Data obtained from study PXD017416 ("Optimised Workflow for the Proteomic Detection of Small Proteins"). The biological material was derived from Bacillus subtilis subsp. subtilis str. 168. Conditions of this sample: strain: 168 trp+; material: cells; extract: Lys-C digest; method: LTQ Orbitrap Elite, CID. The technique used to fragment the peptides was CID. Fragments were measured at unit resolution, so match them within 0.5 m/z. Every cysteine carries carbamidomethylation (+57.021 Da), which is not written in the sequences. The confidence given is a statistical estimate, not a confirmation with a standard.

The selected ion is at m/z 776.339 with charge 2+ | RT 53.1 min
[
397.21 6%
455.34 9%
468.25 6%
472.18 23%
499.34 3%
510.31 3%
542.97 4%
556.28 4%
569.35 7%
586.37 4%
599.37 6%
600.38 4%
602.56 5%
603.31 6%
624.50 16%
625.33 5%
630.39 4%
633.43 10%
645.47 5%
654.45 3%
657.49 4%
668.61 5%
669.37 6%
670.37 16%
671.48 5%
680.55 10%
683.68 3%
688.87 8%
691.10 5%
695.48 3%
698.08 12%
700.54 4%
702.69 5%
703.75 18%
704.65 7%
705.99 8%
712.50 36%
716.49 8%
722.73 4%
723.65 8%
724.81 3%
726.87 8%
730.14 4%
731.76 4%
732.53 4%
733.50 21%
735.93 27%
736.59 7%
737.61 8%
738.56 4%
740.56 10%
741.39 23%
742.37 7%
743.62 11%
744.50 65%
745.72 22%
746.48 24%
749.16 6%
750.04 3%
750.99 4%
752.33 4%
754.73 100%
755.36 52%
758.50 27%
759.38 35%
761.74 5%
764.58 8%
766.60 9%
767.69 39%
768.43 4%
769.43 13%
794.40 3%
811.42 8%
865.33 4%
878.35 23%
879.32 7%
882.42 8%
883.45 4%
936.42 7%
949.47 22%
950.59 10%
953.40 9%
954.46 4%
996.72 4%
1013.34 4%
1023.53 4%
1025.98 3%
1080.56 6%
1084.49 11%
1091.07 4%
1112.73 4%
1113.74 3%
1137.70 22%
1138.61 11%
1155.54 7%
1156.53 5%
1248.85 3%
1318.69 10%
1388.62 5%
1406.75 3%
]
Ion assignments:
468.25,y4
599.37,y5
670.37,y6
741.39,y7
878.35,y8
949.47,y9
1080.56,y10
633.43,y12^2
698.08,y13^2
472.18,b4
603.31,b5
811.42,b7
882.42,b8
953.40,b9
1084.49,b10
1155.54,b11
1318.69,b12
624.50,y12-18^2
794.40,b7-17
865.33,b8-17
936.42,b9-17
1388.62,b13-17
767.69,p-18^2
671.48,y6 isotope
742.37,y7 isotope
879.32,y8 isotope
883.45,b8 isotope
950.59,y9 isotope
954.46,b9 isotope
1156.53,b11 isotope
Peptide candidates:
#1 (carb)-NEQGMAHAAMAYSK (confidence 0.65)